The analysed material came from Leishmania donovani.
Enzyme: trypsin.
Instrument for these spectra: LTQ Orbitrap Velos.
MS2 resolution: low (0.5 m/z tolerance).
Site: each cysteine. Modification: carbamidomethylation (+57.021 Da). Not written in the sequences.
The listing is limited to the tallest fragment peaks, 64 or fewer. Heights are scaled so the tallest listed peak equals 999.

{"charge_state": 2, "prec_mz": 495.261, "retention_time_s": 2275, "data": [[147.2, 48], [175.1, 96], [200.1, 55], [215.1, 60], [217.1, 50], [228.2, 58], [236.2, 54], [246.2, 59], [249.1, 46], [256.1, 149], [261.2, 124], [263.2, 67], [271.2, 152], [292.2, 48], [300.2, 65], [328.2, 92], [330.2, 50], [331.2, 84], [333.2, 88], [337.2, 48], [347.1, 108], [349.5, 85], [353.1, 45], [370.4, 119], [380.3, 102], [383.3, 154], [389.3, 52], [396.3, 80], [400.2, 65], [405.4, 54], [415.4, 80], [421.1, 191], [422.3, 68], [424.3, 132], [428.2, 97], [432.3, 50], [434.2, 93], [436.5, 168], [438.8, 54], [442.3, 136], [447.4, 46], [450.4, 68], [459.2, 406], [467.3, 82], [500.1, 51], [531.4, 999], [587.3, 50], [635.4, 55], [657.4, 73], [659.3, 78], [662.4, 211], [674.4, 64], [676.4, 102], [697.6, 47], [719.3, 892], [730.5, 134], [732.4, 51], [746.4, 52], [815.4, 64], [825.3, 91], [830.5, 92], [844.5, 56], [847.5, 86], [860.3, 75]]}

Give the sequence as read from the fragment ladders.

Neutral precursor mass: 988.507 Da, from m/z 495.261 at charge 2+.

y ladder, read from the C-terminal end, beginning with water plus a proton (19.018):
y1 147.2: +128.2 = K/Q
y2 246.2: +99.0 = V
y3 333.2: +87.0 = S
y4 434.2: +101.0 = T
y5 531.4: +97.2 = P
y6 662.4: +131.0 = M
y7 719.3: +56.9 = G
y8 847.5: +128.2 = K/Q
The last y ion falls 142.0 short of MH+, which corresponds to maybe A + A

b series, read from the N-terminus, beginning at a proton (1.007):
b? 271.2: +270.2 = a gap that fits N + R (order open)
b? 328.2: +57.0 = G
b? 459.2: +131.0 = M
b? 657.4: +198.2 = a gap that fits P + T, or V + V (order open)
From the last b ion to the whole peptide (MH+ - H2O): 314.1 = a gap that fits K/Q + W (order open)

So far the sequence reads <142.0>(K/Q)GMPTSV(K/Q), with masses in place of the unread parts.

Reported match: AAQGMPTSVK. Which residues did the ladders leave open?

The gap of 142.0 is AA, calculated 142.074.
Peptide mass: 988.501 Da (calculated).

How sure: high, 99%
Matched peaks:
147.2  y1
246.2  y2
333.2  y3
434.2  y4
531.4  y5
662.4  y6
719.3  y7
847.5  y8
424.3  y8++
271.2  b3
328.2  b4
459.2  b5
657.4  b7
228.2  y2-H2O
830.5  y8-NH3
442.3  b5-NH3
825.3  b9-H2O
300.2  a4
815.4  a9